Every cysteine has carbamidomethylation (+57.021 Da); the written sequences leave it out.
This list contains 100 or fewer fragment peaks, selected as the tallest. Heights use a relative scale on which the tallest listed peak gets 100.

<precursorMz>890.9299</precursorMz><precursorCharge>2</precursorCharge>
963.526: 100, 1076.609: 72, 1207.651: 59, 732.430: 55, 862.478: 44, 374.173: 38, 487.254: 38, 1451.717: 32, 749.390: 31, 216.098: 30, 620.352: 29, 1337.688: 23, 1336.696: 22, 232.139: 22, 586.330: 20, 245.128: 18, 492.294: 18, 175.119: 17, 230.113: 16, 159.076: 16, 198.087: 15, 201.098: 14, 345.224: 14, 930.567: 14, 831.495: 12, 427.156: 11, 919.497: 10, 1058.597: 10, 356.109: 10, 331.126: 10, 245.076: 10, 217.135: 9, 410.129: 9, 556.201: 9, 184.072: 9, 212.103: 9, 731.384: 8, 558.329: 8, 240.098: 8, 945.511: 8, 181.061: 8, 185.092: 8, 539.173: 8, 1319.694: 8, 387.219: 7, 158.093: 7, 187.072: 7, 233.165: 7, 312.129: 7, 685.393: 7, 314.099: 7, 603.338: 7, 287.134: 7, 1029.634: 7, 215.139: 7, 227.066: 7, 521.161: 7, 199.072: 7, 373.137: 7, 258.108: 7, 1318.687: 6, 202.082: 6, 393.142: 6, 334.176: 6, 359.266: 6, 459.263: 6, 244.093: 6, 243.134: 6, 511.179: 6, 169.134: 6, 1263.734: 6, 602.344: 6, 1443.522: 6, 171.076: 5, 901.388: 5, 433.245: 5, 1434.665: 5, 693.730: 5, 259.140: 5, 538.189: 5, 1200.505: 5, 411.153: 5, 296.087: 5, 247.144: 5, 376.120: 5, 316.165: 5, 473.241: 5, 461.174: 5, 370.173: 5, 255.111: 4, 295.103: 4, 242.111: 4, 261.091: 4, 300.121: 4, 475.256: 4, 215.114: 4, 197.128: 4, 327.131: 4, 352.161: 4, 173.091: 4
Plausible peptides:
1. GGSQDEMLTLEQFLGR: firm, 99%
Modifications: none
Molecular formula: C75H121N21O27S
Precursor mass error: -0.5 ppm
Cleavages seen: 13 of 15
Protein match: Saccharolysin (MMYC01_204941, A0A175W1E2)
Position in protein: 692-707
Protein's organism: Madurella mycetomatis
Fragment matches: 963.526 is y8 | 1076.609 is y9 | 1207.651 is y10 | 862.478 is y7 | 374.173 is internal EML | 1451.717 is y12 | 749.390 is y6 | 216.098 is internal SQ | 620.352 is y5 | 1337.688 is y11 iso1 | 1336.696 is y11 | 232.139 is y2 | 492.294 is y4 | 175.119 is y1 | 230.113 is internal EQ-CO | 198.087 is internal SQ-H2O | 345.224 is y3 | 427.156 is b5-H2O | 1058.597 is y9-H2O | 331.126 is internal SQD | 245.076 is internal DE | 556.201 is b6-H2O | 184.072 is b3-H2O | 731.384 is y6-H2O | 240.098 is internal EQ-H2O | 945.511 is y8-H2O | 1319.694 is y11-H2O iso1 | 158.093 is y1-NH3 | 312.129 is b4-H2O | 215.139 is internal LT | 227.066 is internal DE-H2O | 373.137 is internal QDE | 258.108 is internal EQ | 1318.687 is y11-H2O | 202.082 is b3 | 459.263 is internal MLTL | 244.093 is internal QD | 243.134 is internal LE | 376.120 is internal DEM | 261.091 is internal EM | 215.114 is y2-NH3 | 197.128 is internal LT-H2O

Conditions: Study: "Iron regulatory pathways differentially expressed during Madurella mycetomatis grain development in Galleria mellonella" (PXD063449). organism=Madurella mycetomatis. Sample details: strain: MM55; material: mycelia; treatment: iron limitation; time: 7 days; medium: iron-deplete yeast nitrogen base with glucose and glutamine, pH 6.5; extract: SDS lysate, FASP tryptic digest. Proteolytic enzyme: trypsin. For these measurements the instrument was Q Exactive and fragmentation was done by HCD.